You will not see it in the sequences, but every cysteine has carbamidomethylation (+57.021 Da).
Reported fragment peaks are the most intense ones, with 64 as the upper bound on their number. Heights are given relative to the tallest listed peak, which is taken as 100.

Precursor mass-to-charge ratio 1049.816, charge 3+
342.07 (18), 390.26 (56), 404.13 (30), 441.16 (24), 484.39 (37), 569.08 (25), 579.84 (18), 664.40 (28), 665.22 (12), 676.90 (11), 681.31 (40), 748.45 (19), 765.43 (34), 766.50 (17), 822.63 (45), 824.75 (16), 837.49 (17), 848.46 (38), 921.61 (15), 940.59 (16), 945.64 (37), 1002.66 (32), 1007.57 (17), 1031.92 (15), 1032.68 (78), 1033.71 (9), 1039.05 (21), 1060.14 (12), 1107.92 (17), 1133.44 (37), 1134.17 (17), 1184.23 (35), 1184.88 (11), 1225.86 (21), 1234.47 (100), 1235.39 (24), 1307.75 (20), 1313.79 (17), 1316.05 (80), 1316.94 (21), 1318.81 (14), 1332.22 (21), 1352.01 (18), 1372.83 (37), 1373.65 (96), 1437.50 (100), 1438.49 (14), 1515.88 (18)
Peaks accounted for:
390.26  y3
765.43  y6
822.63  y7
1007.57  y9
569.08  y10²⁺
676.90  y12²⁺
1515.88  y13
945.64  y16²⁺
1133.44  y19²⁺
1234.47  y21²⁺
1316.05  y22²⁺
1372.83  y23²⁺
1437.50  y24²⁺
404.13  b3
681.31  b5
748.45  y6-NH3
766.50  y6 isotope
Best match: CNENYTTDFIFNLYSEEGKGIFDSRK (confidence 0.99)
Mods: only the fixed ones; Chemical formula: C139H203N35O47S; Calculated mass: 3146.4291 Da; Share of listed intensity explained: 48%; Bonds covered: 13 of 25; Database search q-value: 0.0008; Measured neutral mass: 3146.426 Da

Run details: Proteins were cut into peptides with trypsin. Fragment masses are of low resolution, good to about 0.5 m/z.